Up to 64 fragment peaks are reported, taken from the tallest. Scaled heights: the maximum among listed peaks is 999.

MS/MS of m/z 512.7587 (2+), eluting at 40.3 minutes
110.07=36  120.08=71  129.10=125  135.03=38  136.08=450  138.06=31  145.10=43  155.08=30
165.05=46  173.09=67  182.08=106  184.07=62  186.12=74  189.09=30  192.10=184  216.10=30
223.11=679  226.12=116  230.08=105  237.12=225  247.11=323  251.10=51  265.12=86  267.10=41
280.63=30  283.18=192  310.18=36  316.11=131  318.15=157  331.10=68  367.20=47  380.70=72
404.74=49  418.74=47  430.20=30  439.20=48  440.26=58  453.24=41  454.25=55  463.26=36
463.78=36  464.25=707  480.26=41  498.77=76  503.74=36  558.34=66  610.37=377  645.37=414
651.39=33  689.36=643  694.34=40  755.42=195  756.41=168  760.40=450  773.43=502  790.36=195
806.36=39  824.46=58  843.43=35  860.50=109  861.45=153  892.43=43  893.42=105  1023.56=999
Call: YTAPQPGKY
Confidence in the match: 99%
Monoisotopic mass: 1023.5025 Da; Explained intensity: 38%; Cleavages seen: 7 of 8; Protein: Filamin-A (FLNA, P21333); Position in protein: 1712-1720; Taxon: Homo sapiens; Stretches of unproven order: P4-Q5
Annotated peaks: imm(Y) 136.08 | y(1) 182.08 | a(2) 237.12 | b(2)-H2O 247.11 | b(2) 265.12 | PGK internal 283.18 | y(2) 310.18 | b(3)-H2O 318.15 | y(3) 367.20 | y(7)^2+ 380.70 | y(4) 464.25 | y(6) 689.36 | y(7) 760.40 | b(8) 843.43 | y(8) 861.45

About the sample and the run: The sample was obtained from Homo sapiens. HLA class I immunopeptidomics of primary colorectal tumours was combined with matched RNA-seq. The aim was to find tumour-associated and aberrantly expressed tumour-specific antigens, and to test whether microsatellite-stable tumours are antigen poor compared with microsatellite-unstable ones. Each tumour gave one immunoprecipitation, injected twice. Sample details: material: primary tumor tissue (large intestine); clinical group: colorectal adenocarcinoma; extract: HLA class I peptides (W6/32 immunoprecipitation). No protease was added before measurement. The experiment used Orbitrap Ascend as its mass spectrometer.